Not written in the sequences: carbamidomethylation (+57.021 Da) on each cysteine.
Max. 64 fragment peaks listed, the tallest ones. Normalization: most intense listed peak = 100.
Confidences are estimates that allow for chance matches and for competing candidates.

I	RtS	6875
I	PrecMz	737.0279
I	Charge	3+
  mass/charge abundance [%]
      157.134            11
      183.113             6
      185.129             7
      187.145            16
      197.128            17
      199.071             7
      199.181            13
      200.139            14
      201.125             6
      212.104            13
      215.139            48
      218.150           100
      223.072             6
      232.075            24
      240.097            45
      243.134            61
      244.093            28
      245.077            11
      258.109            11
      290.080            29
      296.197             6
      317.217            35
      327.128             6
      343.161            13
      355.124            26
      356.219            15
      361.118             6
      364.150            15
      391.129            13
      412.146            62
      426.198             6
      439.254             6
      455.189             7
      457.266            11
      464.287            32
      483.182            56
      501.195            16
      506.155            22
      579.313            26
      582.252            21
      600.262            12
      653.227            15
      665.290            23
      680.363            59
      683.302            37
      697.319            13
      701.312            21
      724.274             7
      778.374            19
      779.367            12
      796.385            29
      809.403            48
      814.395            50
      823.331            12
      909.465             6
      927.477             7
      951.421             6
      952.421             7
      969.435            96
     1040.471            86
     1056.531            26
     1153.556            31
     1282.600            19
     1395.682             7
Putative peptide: EQDGAVTLIELACETDFVAK, probability 99%
Error: -0.1 ppm; Bonds covered: 15 of 19; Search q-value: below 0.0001; Protein match: Translation elongation factor Ts (tsf, A0ACD4B1G6); Location: 66-85
Ions assigned:
y2: 218.150
y8: 969.435
y9: 1040.471
b4-18: 412.146
internal IE: 243.134
y6: 680.363
b5-18: 483.182
b8: 814.395
y7: 809.403
internal TL: 215.139
b2-18: 240.097
b7-18: 683.302
y3: 317.217
y4: 464.287
y10: 1153.556
internal CE: 290.080
b8-18: 796.385
internal QD: 244.093
b10: 1056.531
b3-18: 355.124
y5: 579.313
internal AC: 232.075
internal CETD: 506.155
b7: 701.312
b6-18: 582.252
y11: 1282.600
internal TL-18: 197.128
internal TL-28: 187.145
b5: 501.195
internal TDF: 364.150
internal LIE: 356.219
y2-18: 200.139
internal DGAV: 343.161
internal CET: 391.129
b6: 600.262
internal TLIE: 457.266
b2: 258.109
internal LA-28: 157.134
y12: 1395.682
internal LA: 185.129
b9: 927.477
y8-18 iso1: 952.421
internal ACE: 361.118
b9-18: 909.465
y2-17: 201.125
y8-18: 951.421

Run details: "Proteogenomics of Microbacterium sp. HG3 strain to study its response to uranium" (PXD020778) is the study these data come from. Sample from Microbacterium sp. Recorded for this sample: strain: HG3. Proteins were digested with trypsin. The instrument in this experiment was Q Exactive HF.